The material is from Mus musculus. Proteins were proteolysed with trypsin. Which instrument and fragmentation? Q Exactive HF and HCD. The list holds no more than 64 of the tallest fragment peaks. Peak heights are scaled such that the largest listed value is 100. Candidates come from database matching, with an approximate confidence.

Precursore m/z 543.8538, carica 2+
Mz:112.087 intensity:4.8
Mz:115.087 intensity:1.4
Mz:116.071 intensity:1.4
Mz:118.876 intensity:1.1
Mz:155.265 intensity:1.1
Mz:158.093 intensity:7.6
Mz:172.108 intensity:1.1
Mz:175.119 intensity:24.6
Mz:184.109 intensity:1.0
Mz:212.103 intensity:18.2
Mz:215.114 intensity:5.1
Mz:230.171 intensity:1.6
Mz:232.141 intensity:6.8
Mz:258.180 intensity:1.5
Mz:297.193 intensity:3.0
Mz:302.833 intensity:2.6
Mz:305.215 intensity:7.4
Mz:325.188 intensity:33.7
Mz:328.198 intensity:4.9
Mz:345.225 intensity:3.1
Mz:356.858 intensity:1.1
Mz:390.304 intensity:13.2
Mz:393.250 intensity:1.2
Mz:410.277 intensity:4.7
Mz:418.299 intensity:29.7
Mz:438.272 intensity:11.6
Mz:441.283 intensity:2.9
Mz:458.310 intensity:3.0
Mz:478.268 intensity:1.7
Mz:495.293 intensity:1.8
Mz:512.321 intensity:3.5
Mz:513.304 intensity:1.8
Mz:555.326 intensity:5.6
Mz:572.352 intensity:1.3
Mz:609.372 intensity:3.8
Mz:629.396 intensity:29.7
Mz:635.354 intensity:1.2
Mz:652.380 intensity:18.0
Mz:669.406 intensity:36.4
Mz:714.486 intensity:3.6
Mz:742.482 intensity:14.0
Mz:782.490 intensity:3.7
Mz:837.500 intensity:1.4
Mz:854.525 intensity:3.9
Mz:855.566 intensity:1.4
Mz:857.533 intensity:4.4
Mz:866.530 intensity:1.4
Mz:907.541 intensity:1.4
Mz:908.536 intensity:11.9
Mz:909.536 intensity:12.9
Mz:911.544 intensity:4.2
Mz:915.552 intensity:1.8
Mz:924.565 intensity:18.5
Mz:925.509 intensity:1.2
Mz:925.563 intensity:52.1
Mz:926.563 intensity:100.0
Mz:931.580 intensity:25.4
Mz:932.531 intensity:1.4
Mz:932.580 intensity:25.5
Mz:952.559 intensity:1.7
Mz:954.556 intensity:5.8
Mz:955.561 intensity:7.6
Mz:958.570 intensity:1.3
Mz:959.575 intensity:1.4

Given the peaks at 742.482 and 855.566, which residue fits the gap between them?
The interval measures 113.084 and matches leucine or isoleucine (L/I), residue mass 113.084.

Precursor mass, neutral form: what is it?
With 1.00728 as the proton mass, (m/z − 1.00728) × 2 = 1085.693 Da.

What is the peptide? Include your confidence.
(tmtpro)-LPNLLGR
Assignment confidence: 99%
Could also be: nothing close

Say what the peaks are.
y6+	669.406
PNL internal	325.188
b1+	418.299
b3+	629.396
y1+	175.119
y6-NH3+	652.380
b4+	742.482
a1+	390.304
PNLL internal	438.272
y1-NH3+	158.093
intact tag	305.215
y2+	232.141
y5-NH3+	555.326
y2-NH3+	215.114
y3-NH3+	328.198
Imm-R-NH3	112.087
a4+	714.486
y3+	345.225
y4+	458.310
y4-NH3+	441.283
PNLLG internal	495.293
b5+	855.566
y5+	572.352

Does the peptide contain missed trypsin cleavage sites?
The peptide contains none.

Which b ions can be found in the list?
b1, b3, b4 and b5.

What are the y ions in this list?
y1, y2, y3, y4, y5 and y6.

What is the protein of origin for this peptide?
Sorting and assembly machinery component 50 homolog (Samm50, Q8BGH2), residues 149 to 155.